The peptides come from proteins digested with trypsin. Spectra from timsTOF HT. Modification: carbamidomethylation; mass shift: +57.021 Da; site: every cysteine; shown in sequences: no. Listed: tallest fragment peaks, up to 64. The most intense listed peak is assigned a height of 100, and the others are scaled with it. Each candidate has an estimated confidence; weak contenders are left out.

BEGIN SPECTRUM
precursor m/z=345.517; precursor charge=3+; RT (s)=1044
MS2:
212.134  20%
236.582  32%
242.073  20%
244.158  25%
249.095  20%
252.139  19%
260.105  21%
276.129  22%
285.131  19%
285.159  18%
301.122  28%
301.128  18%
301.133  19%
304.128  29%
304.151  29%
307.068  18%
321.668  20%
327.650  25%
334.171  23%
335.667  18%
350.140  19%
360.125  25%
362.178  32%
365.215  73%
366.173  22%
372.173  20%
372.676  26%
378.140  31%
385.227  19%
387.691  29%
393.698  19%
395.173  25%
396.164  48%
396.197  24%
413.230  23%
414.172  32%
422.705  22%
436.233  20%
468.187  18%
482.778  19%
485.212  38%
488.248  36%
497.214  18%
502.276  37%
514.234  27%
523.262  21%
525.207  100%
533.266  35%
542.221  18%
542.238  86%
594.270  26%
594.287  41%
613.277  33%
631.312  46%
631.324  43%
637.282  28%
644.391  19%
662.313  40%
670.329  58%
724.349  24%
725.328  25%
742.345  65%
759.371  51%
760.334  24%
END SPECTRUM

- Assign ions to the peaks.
  365.215 y3, 502.276 y4, 631.324 y5, 759.371 y6, 533.266 b4, 670.329 b5, 335.667 b5 2+, 742.345 y6-NH3

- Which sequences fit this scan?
  KFQEHFAK
Confidence: 95%